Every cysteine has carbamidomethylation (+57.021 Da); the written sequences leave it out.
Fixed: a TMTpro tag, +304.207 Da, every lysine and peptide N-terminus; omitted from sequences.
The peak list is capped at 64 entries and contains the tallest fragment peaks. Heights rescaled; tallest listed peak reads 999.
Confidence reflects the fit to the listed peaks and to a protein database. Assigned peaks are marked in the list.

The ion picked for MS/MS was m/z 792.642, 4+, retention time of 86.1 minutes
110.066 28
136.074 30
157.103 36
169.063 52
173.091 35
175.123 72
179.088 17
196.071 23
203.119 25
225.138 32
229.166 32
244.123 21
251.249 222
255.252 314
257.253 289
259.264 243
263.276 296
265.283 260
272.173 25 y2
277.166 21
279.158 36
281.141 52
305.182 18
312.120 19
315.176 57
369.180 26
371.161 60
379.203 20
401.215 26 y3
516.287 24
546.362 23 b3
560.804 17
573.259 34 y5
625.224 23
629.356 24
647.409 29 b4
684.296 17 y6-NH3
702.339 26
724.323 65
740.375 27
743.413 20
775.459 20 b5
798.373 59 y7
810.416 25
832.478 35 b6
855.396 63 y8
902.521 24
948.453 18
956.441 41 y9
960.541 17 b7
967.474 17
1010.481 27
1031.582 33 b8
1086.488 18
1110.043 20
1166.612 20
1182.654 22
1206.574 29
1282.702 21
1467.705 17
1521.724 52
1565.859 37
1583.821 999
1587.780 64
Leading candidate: LAGTQGQAPQGPTQDGGTLETGPQGDEPR
Confidence in the match: probable, 90%
Not ruled out: none
Formula: C125[13C]7H212N38[15N]2O50
Calculated mass: 3166.5452 Da
Intensity explained: 10%
Cleavages seen: 12 of 28
Order taken from the database: L1-G3, P9-E20, P23-Q24, G25-D26, P28-R29

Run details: The specimen is from Cricetulus griseus. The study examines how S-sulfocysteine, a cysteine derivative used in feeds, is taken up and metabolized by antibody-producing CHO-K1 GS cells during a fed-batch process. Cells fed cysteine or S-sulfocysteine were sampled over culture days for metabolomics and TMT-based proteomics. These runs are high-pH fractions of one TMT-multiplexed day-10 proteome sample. Experimental condition: run type: fraction series; strain: CHO-K1 GS; material: cells; extract: tryptic peptides, high pH reversed-phase fraction; fraction: fraction 1. Proteins were proteolysed with trypsin. The experiment used timsTOF Pro as its mass spectrometer.